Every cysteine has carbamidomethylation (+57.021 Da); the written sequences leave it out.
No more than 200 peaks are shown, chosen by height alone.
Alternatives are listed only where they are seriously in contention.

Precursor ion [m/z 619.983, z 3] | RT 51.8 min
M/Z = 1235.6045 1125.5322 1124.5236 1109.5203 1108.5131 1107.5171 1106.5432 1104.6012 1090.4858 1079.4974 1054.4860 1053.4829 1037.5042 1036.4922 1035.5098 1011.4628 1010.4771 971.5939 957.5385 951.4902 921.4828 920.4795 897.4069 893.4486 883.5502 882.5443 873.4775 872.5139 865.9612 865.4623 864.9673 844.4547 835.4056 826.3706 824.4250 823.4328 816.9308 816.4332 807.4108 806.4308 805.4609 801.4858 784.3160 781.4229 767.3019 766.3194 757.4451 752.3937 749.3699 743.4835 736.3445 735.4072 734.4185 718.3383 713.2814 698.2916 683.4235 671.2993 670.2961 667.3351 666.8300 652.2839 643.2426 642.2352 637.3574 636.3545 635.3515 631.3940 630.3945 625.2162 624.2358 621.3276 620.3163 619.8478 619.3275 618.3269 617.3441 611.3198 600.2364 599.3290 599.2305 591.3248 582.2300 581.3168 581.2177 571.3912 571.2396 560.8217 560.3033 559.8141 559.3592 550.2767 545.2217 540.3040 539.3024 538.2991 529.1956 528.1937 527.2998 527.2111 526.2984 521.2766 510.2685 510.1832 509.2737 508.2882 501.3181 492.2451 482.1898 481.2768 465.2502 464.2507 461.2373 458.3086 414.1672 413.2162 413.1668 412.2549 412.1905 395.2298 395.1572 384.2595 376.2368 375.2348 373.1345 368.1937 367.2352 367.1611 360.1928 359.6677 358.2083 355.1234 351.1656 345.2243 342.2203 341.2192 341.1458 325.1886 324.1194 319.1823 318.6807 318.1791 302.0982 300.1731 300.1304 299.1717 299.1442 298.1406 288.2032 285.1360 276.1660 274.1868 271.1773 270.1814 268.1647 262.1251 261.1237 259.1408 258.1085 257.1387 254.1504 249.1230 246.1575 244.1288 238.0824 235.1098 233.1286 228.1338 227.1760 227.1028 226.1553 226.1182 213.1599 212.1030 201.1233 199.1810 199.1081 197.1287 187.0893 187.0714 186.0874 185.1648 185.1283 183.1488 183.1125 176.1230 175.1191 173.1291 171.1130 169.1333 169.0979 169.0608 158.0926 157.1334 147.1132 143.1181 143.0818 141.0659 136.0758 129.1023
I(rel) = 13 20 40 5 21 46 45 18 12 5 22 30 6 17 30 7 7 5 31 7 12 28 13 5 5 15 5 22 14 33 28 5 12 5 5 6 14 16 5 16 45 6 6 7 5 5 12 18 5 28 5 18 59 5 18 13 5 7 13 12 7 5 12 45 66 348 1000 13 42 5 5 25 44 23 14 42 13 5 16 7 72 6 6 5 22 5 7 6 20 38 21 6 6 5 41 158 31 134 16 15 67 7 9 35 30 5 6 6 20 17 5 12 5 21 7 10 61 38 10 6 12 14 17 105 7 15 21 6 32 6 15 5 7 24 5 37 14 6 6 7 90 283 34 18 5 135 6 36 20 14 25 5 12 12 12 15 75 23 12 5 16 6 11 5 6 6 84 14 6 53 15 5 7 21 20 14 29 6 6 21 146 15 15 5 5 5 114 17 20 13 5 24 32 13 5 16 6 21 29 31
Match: ANLLNPEADDAVPYVTR (firm)
Formula: C81H128N22O28 | Theoretical neutral mass: 1856.9268 Da | Cleavages seen: 14 of 16 | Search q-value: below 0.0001 | Protein: Pyruvate dehydrogenase E1 component (aceE, Q0RFQ0) | Protein positions: 810-826 | Protein's organism: Frankia alni | Order not shown by the fragments: A1-N2, P6-E7
Ion assignments: [(175.1191, "y1"), (276.1660, "y2"), (375.2348, "y3"), (538.2991, "y4"), (635.3515, "y5"), (318.1791, "y5 2+"), (734.4185, "y6"), (805.4609, "y7"), (920.4795, "y8"), (1035.5098, "y9"), (1106.5432, "y10"), (666.8300, "y12 2+"), (186.0874, "b2"), (299.1717, "b3"), (412.2549, "b4"), (526.2984, "b5"), (752.3937, "b7"), (823.4328, "b8"), (1053.4829, "b10"), (1124.5236, "b11"), (259.1408, "y2-NH3"), (358.2083, "y3-NH3"), (521.2766, "y4-NH3"), (617.3441, "y5-H2O"), (618.3269, "y5-NH3"), (169.0608, "b2-NH3"), (395.2298, "b4-NH3"), (508.2882, "b5-H2O"), (509.2737, "b5-NH3"), (158.0926, "a2"), (271.1773, "a3"), (384.2595, "a4"), (143.1181, "internal-AV-CO"), (169.1333, "internal-VP-CO"), (171.1130, "internal-AV"), (173.1291, "internal-VT-CO"), (183.1125, "internal-VT-H2O"), (187.0714, "internal-AD"), (197.1287, "internal-VP"), (199.1081, "internal-PE-CO"), (199.1810, "internal-LL-CO"), (201.1233, "internal-VT"), (212.1030, "internal-NP"), (227.1028, "internal-PE"), (227.1760, "internal-LL"), (228.1338, "internal-NL"), (233.1286, "internal-PY-CO"), (261.1237, "internal-PY"), (268.1647, "internal-AVP"), (298.1406, "internal-PEA"), (302.0982, "internal-ADD"), (325.1886, "internal-LNP"), (341.1458, "internal-NPE"), (341.2192, "internal-NLL"), (360.1928, "internal-VPY"), (373.1345, "internal-ADDA"), (413.1668, "internal-PEAD"), (461.2373, "internal-PYVT"), (528.1937, "internal-PEADD"), (599.2305, "internal-PEADDA"), (136.0758, "imm. Y"), (176.1230, "y1 M+1"), (187.0893, "b2 M+1"), (262.1251, "internal-PY M+1"), (299.1442, "internal-PEA M+1"), (300.1731, "b3 M+1"), (318.6807, "y5 2+ M+1"), (319.1823, "y5 2+ M+2"), (342.2203, "internal-NLL M+1"), (376.2368, "y3 M+1"), (414.1672, "internal-PEAD M+1"), (527.2998, "b5 M+1"), (529.1956, "internal-PEADD M+1"), (539.3024, "y4 M+1"), (540.3040, "y4 M+2"), (600.2364, "internal-PEADDA M+1"), (619.3275, "y5-NH3 M+1"), (636.3545, "y5 M+1"), (637.3574, "y5 M+2"), (921.4828, "y8 M+1"), (1054.4860, "b10 M+1"), (1125.5322, "b11 M+1")]

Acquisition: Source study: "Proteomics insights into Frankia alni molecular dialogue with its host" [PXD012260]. Taxon: Frankia alni ACN14a. Recorded for this sample: strain: ACN14a. The peptides result from digestion with trypsin. Run on Q Exactive.